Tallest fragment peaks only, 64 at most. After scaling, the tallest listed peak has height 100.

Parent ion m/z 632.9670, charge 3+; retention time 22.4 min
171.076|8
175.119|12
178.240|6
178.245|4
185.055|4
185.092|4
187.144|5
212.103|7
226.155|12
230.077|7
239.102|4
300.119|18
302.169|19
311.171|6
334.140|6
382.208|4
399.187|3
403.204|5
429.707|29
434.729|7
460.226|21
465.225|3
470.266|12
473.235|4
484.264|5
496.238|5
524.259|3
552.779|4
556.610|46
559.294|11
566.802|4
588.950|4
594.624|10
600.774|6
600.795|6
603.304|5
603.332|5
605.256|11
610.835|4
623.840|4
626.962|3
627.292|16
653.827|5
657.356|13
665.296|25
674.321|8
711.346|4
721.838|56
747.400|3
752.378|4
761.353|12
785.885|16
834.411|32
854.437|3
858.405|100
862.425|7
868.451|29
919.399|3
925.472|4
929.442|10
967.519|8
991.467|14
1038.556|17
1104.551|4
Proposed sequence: DNPKIETSYMDGTNRR
Reliability: fairly high, 90%
Runners-up: n/a
Monoisotopic mass: 1895.8796 Da; Precursor error: -0.2 ppm; Share of listed intensity explained: 35%; Bond coverage: 8 of 15; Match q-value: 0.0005; Species: Homo sapiens; Neutral mass: 1895.879 Da
Fragment assignments: 175.119 y1; 230.077 b2; 302.169 y5++; 524.259 y13+++; 556.610 y14+++; 594.624 y15+++; 600.774 y10++; 603.332 y5; 626.962 parent-H2O+++; 627.292 parent-NH3+++; 665.296 y11++; 721.838 y12++; 785.885 y13++; 834.411 y14++
Likely interfering peptide: IKTDGAAPNVAPSDVGGGGGR [z=3] - 403.204 y5; 460.226 y6; 559.294 y7; 657.356 b7; 674.321 y8; 761.353 y9; 858.405 y10; 868.451 b9; 929.442 y11; 967.519 b10; 1038.556 b11

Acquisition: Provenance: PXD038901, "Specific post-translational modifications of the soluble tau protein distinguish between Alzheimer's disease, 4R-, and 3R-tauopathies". Source organism: Homo sapiens. The sample: material: post mortem brain cortex. Proteins were digested with trypsin. Precursors were fragmented using HCD; instrument: Orbitrap Fusion Lumos.